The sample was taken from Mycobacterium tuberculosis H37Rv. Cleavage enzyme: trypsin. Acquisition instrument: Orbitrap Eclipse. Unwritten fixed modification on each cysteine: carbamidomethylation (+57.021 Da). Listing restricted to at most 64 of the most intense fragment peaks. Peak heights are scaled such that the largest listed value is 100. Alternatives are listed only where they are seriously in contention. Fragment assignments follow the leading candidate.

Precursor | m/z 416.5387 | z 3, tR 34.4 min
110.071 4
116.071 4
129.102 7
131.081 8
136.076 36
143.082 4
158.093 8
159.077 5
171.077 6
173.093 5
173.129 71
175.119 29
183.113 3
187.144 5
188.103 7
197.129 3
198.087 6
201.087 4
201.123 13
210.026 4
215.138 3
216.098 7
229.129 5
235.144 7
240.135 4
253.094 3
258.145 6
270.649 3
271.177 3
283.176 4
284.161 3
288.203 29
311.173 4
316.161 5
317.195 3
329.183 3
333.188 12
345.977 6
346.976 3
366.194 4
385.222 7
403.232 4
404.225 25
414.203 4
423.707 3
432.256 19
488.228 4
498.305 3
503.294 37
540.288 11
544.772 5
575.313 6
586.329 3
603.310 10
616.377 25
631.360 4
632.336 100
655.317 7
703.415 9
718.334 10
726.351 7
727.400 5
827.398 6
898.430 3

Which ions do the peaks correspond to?
y1 = 175.119, y2 = 288.203, y3 = 403.232, y4 = 540.288, y4++ = 270.649, y5 = 655.317, y6 = 726.351, y7 = 827.398, y7++ = 414.203, y8 = 898.430, y1-NH3 = 158.093, y2-NH3 = 271.177, y3-H2O = 385.222, a2 = 235.144, immonium H = 110.071, immonium Y = 136.076

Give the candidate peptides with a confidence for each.
VYSATADHDIR [0.99]
Probably co-isolated: NTLVSAAR/2 at m/z 416.24, with b2 = 216.098, y3 = 317.195, b3 = 329.183, y4 = 404.225, y5 = 503.294, y6 = 616.377